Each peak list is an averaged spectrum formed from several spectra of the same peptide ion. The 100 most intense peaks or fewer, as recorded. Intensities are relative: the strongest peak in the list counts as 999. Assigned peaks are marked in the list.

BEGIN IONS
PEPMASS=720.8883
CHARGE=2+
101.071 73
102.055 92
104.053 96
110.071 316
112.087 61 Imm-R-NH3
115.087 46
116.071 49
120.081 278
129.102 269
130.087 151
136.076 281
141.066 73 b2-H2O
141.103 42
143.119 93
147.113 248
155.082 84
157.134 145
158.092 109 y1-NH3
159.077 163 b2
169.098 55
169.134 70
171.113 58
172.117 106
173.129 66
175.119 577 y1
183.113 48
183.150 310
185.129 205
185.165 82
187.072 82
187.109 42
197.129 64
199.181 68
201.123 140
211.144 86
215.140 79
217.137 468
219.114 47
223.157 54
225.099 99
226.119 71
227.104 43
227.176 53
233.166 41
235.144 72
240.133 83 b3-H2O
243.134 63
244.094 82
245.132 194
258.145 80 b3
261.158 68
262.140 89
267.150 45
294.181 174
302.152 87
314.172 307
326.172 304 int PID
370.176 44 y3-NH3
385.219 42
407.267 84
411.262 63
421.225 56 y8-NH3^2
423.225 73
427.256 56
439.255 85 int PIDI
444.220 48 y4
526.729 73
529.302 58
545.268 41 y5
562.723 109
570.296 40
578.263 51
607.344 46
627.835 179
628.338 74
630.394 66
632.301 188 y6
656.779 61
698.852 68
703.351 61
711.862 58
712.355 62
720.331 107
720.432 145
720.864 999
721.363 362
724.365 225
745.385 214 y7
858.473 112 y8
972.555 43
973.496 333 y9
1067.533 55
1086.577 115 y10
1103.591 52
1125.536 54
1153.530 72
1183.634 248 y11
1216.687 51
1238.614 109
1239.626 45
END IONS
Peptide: TGVPIDIISTGPDR (0.99)
Chemical formula: C62H105N17O22; Calculated monoisotopic mass: 1439.7620 Da; Intensity explained: 24%; Cleavages seen: 10 of 13

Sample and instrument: The sample analysed here came from Escherichia coli. Fragmentation = HCD.